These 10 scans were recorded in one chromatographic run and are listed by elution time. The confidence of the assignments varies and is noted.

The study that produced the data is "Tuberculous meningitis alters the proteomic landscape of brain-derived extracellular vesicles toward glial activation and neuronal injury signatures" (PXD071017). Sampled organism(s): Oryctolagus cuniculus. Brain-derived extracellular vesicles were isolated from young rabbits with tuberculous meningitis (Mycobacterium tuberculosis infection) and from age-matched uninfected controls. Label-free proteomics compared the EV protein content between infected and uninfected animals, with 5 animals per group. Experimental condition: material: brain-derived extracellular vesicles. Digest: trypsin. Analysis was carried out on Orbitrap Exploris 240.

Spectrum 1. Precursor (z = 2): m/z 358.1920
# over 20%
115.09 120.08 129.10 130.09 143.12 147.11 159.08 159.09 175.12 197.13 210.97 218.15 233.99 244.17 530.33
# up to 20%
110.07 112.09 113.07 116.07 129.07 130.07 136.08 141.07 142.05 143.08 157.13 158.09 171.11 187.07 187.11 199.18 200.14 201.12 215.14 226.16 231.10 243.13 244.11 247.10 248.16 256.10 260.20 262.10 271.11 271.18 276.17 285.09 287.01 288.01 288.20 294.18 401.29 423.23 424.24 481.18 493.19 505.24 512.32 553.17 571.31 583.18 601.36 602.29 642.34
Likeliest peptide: unidentified

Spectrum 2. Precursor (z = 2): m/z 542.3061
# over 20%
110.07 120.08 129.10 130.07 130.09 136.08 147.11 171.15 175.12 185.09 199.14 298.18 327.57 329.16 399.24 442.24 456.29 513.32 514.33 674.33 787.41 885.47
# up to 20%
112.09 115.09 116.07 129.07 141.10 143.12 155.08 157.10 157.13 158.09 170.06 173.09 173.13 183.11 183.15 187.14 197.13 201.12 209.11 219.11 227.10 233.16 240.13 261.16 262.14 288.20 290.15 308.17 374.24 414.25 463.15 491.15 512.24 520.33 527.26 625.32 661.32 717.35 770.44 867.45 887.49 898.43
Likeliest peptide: KAQAAAPRDR - 0.50; other - 0.50
Assignments:
immonium R-NH3: 112.09
y1-NH3: 158.09
y1: 175.12
b2-NH3: 183.11
y2: 290.15
b4: 399.24
y8-NH3: 867.45

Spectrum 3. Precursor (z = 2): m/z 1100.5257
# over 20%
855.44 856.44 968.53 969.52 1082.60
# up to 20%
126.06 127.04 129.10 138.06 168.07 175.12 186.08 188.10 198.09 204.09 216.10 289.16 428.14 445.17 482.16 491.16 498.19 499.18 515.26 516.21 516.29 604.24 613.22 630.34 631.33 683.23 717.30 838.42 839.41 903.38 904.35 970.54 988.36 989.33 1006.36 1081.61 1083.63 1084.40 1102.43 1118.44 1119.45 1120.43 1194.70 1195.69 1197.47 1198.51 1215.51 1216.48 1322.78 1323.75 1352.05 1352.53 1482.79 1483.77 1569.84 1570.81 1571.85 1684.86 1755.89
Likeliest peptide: unidentified

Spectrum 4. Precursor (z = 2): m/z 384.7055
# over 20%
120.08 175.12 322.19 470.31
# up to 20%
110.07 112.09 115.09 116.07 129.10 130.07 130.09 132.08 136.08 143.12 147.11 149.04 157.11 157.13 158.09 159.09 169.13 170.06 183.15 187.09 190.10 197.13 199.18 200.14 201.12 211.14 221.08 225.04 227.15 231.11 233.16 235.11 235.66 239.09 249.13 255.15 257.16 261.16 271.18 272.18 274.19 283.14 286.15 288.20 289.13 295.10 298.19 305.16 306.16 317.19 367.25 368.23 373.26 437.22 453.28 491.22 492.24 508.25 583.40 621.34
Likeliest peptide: none found

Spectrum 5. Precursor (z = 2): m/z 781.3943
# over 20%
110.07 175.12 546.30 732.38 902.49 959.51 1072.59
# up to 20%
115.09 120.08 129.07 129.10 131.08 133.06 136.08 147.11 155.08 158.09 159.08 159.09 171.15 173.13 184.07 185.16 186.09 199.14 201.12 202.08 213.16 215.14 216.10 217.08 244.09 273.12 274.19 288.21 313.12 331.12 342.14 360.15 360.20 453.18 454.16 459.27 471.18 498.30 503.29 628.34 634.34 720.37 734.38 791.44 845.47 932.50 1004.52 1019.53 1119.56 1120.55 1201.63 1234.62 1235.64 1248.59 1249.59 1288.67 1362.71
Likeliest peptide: no peptide assigned
Some peaks fit a peptide that may have been co-isolated: SANSELGGIWSVGQR, 2+, precursor 780.89. Ions: b2 159.08, y1 175.12, b3 273.12, b4 360.15, y3 360.20, y4 459.27, y5 546.30, y6 732.38, y7 845.47, y8 902.49, y9 959.51, y10 1072.59, y11 1201.63, y12 1288.67

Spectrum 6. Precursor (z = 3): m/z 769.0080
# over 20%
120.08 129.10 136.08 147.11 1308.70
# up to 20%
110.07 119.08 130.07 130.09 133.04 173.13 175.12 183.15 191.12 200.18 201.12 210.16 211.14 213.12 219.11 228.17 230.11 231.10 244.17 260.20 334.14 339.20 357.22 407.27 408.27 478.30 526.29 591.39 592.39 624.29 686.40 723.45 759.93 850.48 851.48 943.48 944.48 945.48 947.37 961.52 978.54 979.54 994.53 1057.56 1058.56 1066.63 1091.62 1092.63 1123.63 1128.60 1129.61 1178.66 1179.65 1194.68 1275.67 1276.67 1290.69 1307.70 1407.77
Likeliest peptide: unassigned

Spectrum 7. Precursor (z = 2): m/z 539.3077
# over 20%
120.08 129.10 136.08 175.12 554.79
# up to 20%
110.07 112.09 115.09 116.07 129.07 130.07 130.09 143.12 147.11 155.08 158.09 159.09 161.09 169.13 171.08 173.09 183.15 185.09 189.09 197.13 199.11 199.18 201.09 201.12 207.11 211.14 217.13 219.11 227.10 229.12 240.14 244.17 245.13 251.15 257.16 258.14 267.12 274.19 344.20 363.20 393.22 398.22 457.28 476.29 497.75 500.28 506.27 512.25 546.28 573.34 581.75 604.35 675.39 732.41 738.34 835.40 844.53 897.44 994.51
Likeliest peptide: unknown

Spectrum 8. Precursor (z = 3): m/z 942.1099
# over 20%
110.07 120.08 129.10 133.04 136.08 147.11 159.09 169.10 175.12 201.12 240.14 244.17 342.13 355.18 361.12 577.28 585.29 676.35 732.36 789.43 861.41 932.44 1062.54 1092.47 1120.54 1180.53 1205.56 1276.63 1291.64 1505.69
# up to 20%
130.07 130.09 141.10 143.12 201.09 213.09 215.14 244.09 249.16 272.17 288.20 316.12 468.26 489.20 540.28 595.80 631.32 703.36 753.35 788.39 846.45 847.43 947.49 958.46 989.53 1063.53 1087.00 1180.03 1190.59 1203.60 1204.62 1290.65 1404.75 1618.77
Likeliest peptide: not identified

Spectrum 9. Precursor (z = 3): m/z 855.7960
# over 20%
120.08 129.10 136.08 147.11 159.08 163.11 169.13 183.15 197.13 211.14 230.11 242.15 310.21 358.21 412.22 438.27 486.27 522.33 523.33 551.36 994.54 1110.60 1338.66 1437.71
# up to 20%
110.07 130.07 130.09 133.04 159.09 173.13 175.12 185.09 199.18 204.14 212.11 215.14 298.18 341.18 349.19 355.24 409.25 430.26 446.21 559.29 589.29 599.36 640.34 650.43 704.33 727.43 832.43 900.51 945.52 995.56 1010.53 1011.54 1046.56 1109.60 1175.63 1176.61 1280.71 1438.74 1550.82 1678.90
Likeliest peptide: no confident match

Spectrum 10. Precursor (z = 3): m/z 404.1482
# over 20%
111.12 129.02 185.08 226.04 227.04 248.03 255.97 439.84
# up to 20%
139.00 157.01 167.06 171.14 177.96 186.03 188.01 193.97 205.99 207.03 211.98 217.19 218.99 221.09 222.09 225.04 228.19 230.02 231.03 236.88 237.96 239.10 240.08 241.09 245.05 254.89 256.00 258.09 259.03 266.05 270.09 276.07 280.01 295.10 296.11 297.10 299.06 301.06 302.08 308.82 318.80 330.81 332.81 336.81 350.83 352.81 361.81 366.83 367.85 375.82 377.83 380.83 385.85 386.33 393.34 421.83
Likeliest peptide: no reliable match